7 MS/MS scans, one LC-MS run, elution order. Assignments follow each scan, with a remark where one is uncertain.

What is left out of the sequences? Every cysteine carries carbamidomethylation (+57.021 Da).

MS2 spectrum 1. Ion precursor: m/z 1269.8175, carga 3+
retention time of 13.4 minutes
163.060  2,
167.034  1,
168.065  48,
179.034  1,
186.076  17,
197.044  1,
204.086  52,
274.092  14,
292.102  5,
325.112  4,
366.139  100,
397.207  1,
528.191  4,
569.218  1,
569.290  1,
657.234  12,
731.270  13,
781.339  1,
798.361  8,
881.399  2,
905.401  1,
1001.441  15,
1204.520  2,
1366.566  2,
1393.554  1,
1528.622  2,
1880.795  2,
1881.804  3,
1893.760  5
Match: NDTASYK carrying about 3009 Da of N-glycan of unsettled composition 0.90
Fragment matches:
163.060  2 ?,
167.034  1 ?,
168.065  48 ox HexNAc-2H2O,
179.034  1 ?,
186.076  17 ox HexNAc-H2O,
197.044  1 ?,
204.086  52 ox HexNAc,
274.092  14 ox NeuAc-H2O,
292.102  5 ox NeuAc,
325.112  4 ?,
366.139  100 ox HexHexNAc,
397.207  1 y3,
528.191  4 ox Hex2HexNAc,
569.218  1 ?,
569.290  1 y5,
657.234  12 ox HexHexNAcNeuAc,
731.270  13 ?,
781.339  1 ?,
798.361  8 Y0,
881.399  2 ?,
905.401  1 ?,
1001.441  15 Y1,
1204.520  2 Y2,
1366.566  2 Y3,
1393.554  1 ?,
1528.622  2 Y4,
1880.795  2 ?,
1881.804  3 ?,
1893.760  5 ?

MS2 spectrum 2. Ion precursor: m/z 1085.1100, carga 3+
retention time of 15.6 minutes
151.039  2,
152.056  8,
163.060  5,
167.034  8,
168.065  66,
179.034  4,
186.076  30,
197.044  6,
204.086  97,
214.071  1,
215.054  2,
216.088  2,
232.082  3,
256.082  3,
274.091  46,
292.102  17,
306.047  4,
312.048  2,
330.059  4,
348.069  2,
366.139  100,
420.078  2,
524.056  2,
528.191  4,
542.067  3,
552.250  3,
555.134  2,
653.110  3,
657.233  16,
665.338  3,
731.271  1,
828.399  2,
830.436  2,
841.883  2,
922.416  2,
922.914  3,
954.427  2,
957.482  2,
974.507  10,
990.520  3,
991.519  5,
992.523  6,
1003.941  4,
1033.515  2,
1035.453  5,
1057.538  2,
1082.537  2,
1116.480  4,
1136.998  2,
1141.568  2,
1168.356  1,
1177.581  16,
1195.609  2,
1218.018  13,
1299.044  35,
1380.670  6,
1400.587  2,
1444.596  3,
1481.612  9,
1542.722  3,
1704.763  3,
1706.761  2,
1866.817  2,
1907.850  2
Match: N[Glycan:HexNAc5Hex6NeuAc1]QTHAIYK 0.90
Precursor mass error: +0.3 ppm; Explained intensity: 69%; Bond coverage: 3 of 7; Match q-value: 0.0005; Order taken from the database: N1-A5
Fragment matches:
151.039  2 ?,
152.056  8 ?,
163.060  5 ?,
167.034  8 ?,
168.065  66 ox HexNAc-2H2O,
179.034  4 ?,
186.076  30 ox HexNAc-H2O,
197.044  6 ?,
204.086  97 ox HexNAc,
214.071  1 ?,
215.054  2 ?,
216.088  2 ?,
232.082  3 ?,
256.082  3 ?,
274.091  46 ox NeuAc-H2O,
292.102  17 ox NeuAc,
306.047  4 ?,
312.048  2 ?,
330.059  4 ?,
348.069  2 ?,
366.139  100 ox HexHexNAc,
420.078  2 ?,
524.056  2 ?,
528.191  4 ox Hex2HexNAc,
542.067  3 ?,
552.250  3 b5,
555.134  2 ?,
653.110  3 ?,
657.233  16 ox HexHexNAcNeuAc,
665.338  3 b6,
731.271  1 ?,
828.399  2 b7,
830.436  2 ?,
841.883  2 ?,
922.416  2 ?,
922.914  3 ?,
954.427  2 ?,
957.482  2 ?,
974.507  10 Y0,
990.520  3 ?,
991.519  5 ?,
992.523  6 ?,
1003.941  4 ?,
1033.515  2 ?,
1035.453  5 ?,
1057.538  2 ?,
1082.537  2 ?,
1116.480  4 ?,
1136.998  2 ?,
1141.568  2 ?,
1168.356  1 ?,
1177.581  16 Y1,
1195.609  2 ?,
1218.018  13 ?,
1299.044  35 ?,
1380.670  6 Y2,
1400.587  2 ?,
1444.596  3 ?,
1481.612  9 ?,
1542.722  3 Y3,
1704.763  3 Y4,
1706.761  2 ?,
1866.817  2 Y5,
1907.850  2 ?

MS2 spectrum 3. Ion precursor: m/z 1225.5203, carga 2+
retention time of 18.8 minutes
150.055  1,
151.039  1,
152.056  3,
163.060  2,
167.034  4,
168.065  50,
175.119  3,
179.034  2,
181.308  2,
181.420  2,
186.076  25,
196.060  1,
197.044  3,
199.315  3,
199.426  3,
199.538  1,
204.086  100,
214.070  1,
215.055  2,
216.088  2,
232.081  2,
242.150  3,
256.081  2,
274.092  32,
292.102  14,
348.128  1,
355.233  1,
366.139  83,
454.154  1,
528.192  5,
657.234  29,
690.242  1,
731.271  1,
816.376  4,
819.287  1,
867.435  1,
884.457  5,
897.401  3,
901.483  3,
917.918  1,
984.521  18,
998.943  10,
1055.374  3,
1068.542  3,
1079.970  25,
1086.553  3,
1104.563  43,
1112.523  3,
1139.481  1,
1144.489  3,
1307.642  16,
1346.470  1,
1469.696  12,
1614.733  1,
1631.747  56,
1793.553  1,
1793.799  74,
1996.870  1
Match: LQLSNGN[Glycan:HexNAc3Hex4NeuAc1]R 0.90
Precursor mass error: +1.4 ppm; Explained intensity: 82%; Bond coverage: 3 of 7; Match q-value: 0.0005; Order taken from the database: L1-Q2, S4-N7
Fragment matches:
150.055  1 ?,
151.039  1 ?,
152.056  3 ?,
163.060  2 ?,
167.034  4 ?,
168.065  50 ox HexNAc-2H2O,
175.119  3 y1,
179.034  2 ?,
181.308  2 ?,
181.420  2 ?,
186.076  25 ox HexNAc-H2O,
196.060  1 ?,
197.044  3 ?,
199.315  3 ?,
199.426  3 ?,
199.538  1 ?,
204.086  100 ox HexNAc,
214.070  1 ?,
215.055  2 ?,
216.088  2 ?,
232.081  2 ?,
242.150  3 b2,
256.081  2 ?,
274.092  32 ox NeuAc-H2O,
292.102  14 ox NeuAc,
348.128  1 ?,
355.233  1 b3,
366.139  83 ox HexHexNAc,
454.154  1 ?,
528.192  5 ox Hex2HexNAc,
657.234  29 ox HexHexNAcNeuAc,
690.242  1 ?,
731.271  1 ?,
816.376  4 Y4 2+,
819.287  1 ?,
867.435  1 ?,
884.457  5 ?,
897.401  3 Y5 2+,
901.483  3 Y0,
917.918  1 ?,
984.521  18 ?,
998.943  10 ?,
1055.374  3 ?,
1068.542  3 ?,
1079.970  25 ?,
1086.553  3 ?,
1104.563  43 Y1,
1112.523  3 ?,
1139.481  1 ?,
1144.489  3 ?,
1307.642  16 Y2,
1346.470  1 ?,
1469.696  12 Y3,
1614.733  1 ?,
1631.747  56 Y4,
1793.553  1 ?,
1793.799  74 Y5,
1996.870  1 ?

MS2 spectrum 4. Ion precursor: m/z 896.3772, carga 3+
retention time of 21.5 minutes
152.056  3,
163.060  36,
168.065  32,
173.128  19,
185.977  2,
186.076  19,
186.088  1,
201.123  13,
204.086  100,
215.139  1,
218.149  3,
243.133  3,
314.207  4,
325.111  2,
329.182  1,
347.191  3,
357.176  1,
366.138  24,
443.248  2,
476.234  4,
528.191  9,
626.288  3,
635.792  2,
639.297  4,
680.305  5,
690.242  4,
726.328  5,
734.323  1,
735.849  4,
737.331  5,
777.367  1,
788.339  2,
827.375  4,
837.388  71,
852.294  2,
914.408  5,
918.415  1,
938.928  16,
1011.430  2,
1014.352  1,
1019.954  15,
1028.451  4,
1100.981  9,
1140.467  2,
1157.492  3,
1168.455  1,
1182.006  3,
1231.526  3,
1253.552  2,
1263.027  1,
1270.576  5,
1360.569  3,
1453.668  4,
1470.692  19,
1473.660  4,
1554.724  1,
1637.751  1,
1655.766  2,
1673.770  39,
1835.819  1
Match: TVLEN[Glycan:HexNAc2Hex5]STSYEEAK 0.90
Precursor mass error: -0.6 ppm; Explained intensity: 85%; Bond coverage: 10 of 12; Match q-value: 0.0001; Order taken from the database: T1-V2, A12-K13
Fragment matches:
152.056  3 ?,
163.060  36 ?,
168.065  32 ox HexNAc-2H2O,
173.128  19 a2,
185.977  2 ?,
186.076  19 ox HexNAc-H2O,
186.088  1 ?,
201.123  13 b2,
204.086  100 ox HexNAc,
215.139  1 int(LE-CO),
218.149  3 y2,
243.133  3 int(LE),
314.207  4 b3,
325.111  2 ?,
329.182  1 y3-H2O,
347.191  3 y3,
357.176  1 int(LEN),
366.138  24 ox HexHexNAc,
443.248  2 b4,
476.234  4 y4,
528.191  9 ox Hex2HexNAc,
626.288  3 Y2 3+,
635.792  2 y11 2+,
639.297  4 y5,
680.305  5 Y3 3+,
690.242  4 ?,
726.328  5 y6,
734.323  1 Y4 3+,
735.849  4 Y0 2+,
737.331  5 ?,
777.367  1 ?,
788.339  2 Y5 3+,
827.375  4 y7,
837.388  71 Y1 2+,
852.294  2 ?,
914.408  5 y8,
918.415  1 ?,
938.928  16 Y2 2+,
1011.430  2 y9-NH3,
1014.352  1 ?,
1019.954  15 Y3 2+,
1028.451  4 y9,
1100.981  9 Y4 2+,
1140.467  2 y10-NH3,
1157.492  3 y10,
1168.455  1 ?,
1182.006  3 Y5 2+,
1231.526  3 ?,
1253.552  2 b11,
1263.027  1 ?,
1270.576  5 y11,
1360.569  3 ?,
1453.668  4 ?,
1470.692  19 Y0,
1473.660  4 ?,
1554.724  1 ?,
1637.751  1 ?,
1655.766  2 ?,
1673.770  39 Y1,
1835.819  1 ?

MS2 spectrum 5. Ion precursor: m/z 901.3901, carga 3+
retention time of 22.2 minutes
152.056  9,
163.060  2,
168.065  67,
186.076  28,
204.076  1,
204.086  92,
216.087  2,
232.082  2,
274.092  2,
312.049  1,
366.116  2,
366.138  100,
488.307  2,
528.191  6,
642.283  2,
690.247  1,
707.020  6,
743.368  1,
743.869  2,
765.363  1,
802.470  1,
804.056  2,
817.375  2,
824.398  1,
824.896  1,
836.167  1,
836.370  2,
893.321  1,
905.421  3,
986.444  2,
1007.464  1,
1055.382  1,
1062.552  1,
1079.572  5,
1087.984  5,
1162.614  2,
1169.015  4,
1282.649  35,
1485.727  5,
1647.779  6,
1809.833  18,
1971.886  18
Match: YN[Glycan:HexNAc4Hex5]NTVEIVK 0.90
Precursor mass error: +0.4 ppm; Explained intensity: 88%; Bond coverage: 2 of 8; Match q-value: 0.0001; Order taken from the database: Y1-N2, N3-V5, E6-K9
Fragment matches:
152.056  9 ?,
163.060  2 ?,
168.065  67 ox HexNAc-2H2O,
186.076  28 ox HexNAc-H2O,
204.076  1 ?,
204.086  92 ox HexNAc,
216.087  2 ?,
232.082  2 ?,
274.092  2 ?,
312.049  1 ?,
366.116  2 ?,
366.138  100 ox HexHexNAc,
488.307  2 y4,
528.191  6 ox Hex2HexNAc,
642.283  2 ?,
690.247  1 ?,
707.020  6 ?,
743.368  1 Y2 2+,
743.869  2 Y2 2+ M+1,
765.363  1 ?,
802.470  1 y7,
804.056  2 ?,
817.375  2 b7-NH3,
824.398  1 Y3 2+,
824.896  1 Y3 2+ M+1,
836.167  1 ?,
836.370  2 ?,
893.321  1 ?,
905.421  3 Y4 2+,
986.444  2 Y5 2+,
1007.464  1 ?,
1055.382  1 ?,
1062.552  1 ?,
1079.572  5 Y0,
1087.984  5 ?,
1162.614  2 ?,
1169.015  4 ?,
1282.649  35 Y1,
1485.727  5 Y2,
1647.779  6 Y3,
1809.833  18 Y4,
1971.886  18 Y5

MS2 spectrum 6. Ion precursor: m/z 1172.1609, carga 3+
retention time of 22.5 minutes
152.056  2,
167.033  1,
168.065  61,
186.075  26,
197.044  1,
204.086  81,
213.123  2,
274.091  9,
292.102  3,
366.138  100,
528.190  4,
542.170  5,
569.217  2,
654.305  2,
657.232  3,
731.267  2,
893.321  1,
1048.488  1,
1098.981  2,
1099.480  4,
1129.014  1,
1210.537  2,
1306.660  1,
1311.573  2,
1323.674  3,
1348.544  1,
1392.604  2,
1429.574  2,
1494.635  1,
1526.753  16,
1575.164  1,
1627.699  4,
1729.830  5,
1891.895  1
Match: none found

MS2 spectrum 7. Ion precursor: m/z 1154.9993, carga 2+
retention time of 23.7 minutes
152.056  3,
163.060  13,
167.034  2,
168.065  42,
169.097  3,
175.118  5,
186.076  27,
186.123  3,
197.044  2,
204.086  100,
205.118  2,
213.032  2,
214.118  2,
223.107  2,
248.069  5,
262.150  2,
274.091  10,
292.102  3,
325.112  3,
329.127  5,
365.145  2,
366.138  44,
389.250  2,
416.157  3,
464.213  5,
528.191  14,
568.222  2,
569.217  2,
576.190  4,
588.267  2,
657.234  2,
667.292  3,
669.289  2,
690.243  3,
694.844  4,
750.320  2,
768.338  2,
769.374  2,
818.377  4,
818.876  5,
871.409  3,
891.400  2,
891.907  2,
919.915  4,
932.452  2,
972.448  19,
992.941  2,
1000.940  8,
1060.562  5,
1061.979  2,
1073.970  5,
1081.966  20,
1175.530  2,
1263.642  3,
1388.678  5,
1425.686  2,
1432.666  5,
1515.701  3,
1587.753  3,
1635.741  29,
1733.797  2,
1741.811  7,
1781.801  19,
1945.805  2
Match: SCPACPGSNITIR carrying about 876 Da of N-glycan of unsettled composition 0.90
Fragment matches:
152.056  3 ?,
163.060  13 ?,
167.034  2 ?,
168.065  42 ox HexNAc-2H2O,
169.097  3 int(PA),
175.118  5 y1,
186.076  27 ox HexNAc-H2O,
186.123  3 ?,
197.044  2 ?,
204.086  100 ox HexNAc,
205.118  2 ?,
213.032  2 ?,
214.118  2 ?,
223.107  2 ?,
248.069  5 b2,
262.150  2 ?,
274.091  10 ?,
292.102  3 ?,
325.112  3 ?,
329.127  5 int(CPA),
365.145  2 ?,
366.138  44 ox HexHexNAc,
389.250  2 y3,
416.157  3 b4,
464.213  5 ?,
528.191  14 ox Hex2HexNAc,
568.222  2 ?,
569.217  2 ?,
576.190  4 b5,
588.267  2 ?,
657.234  2 ?,
667.292  3 ?,
669.289  2 ?,
690.243  3 ?,
694.844  4 ?,
750.320  2 ?,
768.338  2 ?,
769.374  2 ?,
818.377  4 Y1 2+,
818.876  5 Y1 2+ M+1,
871.409  3 ?,
891.400  2 Y1+Fuc 2+,
891.907  2 Y1+Fuc 2+ M+1,
919.915  4 Y2 2+,
932.452  2 ?,
972.448  19 ?,
992.941  2 Y2+Fuc 2+,
1000.940  8 Y3 2+,
1060.562  5 ?,
1061.979  2 ?,
1073.970  5 ?,
1081.966  20 Y4 2+,
1175.530  2 ?,
1263.642  3 ?,
1388.678  5 ?,
1425.686  2 ?,
1432.666  5 Y0,
1515.701  3 ?,
1587.753  3 ?,
1635.741  29 Y1,
1733.797  2 ?,
1741.811  7 ?,
1781.801  19 Y1+Fuc,
1945.805  2 ?

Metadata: The enzyme used for digestion was trypsin. These are HCD spectra.